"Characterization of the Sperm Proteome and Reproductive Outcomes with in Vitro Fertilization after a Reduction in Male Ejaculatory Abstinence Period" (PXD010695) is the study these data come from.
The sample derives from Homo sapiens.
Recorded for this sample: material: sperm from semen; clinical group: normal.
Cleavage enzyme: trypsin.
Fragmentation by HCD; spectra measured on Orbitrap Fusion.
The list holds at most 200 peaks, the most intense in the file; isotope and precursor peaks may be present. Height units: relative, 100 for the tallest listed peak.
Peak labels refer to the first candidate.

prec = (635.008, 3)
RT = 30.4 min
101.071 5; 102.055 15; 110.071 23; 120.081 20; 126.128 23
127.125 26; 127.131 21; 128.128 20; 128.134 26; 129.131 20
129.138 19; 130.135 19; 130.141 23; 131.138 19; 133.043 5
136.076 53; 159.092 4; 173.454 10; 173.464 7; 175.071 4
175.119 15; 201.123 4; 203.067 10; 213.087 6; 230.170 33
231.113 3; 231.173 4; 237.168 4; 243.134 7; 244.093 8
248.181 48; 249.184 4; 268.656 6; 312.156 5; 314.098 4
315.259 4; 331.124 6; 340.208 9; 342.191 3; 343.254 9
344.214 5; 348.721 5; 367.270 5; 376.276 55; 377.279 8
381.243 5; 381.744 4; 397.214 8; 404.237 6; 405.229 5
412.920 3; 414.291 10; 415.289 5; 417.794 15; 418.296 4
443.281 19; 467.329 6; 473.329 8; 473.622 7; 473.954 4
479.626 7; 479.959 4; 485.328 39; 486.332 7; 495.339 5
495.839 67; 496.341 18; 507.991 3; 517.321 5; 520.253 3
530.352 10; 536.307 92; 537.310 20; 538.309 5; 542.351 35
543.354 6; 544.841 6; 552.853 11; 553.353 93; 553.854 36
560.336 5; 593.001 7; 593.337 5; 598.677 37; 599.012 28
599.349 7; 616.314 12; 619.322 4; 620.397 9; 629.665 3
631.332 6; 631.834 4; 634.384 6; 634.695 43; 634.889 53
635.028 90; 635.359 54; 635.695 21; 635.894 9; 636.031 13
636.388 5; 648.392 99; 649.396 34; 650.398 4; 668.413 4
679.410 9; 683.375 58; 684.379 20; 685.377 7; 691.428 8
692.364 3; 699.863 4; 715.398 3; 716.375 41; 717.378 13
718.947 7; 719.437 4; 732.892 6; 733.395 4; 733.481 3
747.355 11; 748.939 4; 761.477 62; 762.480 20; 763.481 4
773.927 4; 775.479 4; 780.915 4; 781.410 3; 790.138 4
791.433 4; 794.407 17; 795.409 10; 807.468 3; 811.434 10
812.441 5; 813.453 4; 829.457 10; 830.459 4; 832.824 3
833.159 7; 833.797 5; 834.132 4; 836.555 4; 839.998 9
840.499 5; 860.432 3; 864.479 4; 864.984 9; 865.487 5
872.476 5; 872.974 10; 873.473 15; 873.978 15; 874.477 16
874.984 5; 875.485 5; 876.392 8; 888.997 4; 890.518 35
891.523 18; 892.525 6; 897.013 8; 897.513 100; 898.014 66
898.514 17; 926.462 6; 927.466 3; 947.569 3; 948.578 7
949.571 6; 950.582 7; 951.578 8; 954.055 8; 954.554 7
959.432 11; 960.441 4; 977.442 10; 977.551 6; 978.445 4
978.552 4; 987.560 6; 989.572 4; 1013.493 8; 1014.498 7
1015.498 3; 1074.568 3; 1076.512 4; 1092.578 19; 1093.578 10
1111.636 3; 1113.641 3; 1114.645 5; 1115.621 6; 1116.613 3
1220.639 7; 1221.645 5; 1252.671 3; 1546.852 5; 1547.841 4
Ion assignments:
y1 376.28
y2 536.31
y2++ 268.66
y3 683.38
y3++ 342.19
y4 811.43
y5 926.46
y6 1013.49
b1 343.25
b2 414.29
b3 485.33
b4 648.39
b5 761.48
b6 890.52
b7 977.55
b8 1092.58
b9 1220.64
y4-NH3 794.41
b8-H2O 1074.57
a1 315.26
a4 620.40
a5 733.48
SDQ internal 331.12
imm. Q 101.07
imm. F 120.08
imm. C(cam) 133.04
imm. Y 136.08
intact tag 230.17
reporter ion 126.13
reporter ion 127.13
reporter ion 127.13
reporter ion 128.13
reporter ion 128.13
reporter ion 129.13
reporter ion 129.14
reporter ion 130.14
reporter ion 130.14
reporter ion 131.14
intact tag iso1 231.17
y1 iso1 377.28
b3 iso1 486.33
y2 iso1 537.31
y2 iso2 538.31
b4 iso1 649.40
b4 iso2 650.40
y3 iso1 684.38
y3 iso2 685.38
b5 iso1 762.48
b5 iso2 763.48
y4-NH3 iso1 795.41
y4 iso1 812.44
b6 iso1 891.52
b6 iso2 892.53
y5 iso1 927.47
b7 iso1 978.55
y6 iso1 1014.50
y6 iso2 1015.50
b8 iso1 1093.58
b9 iso1 1221.65
Candidates:
- [TMT6plex]-IAAYLQ[Deamidated]SDQFC[Carbamidomethyl]K[TMT6plex] (0.99)
Mods: a TMT 6/10/11-plex tag on the N-terminus, deamidation on Q6, carbamidomethylation on C11 and a TMT 6/10/11-plex tag on K12
Formula: C80[13C]8H137N17[15N]2O25S
Protein match: Glutathione S-transferase Mu 3 (GSTM3, P21266)
Location: 198-209
Stretches of unproven order: none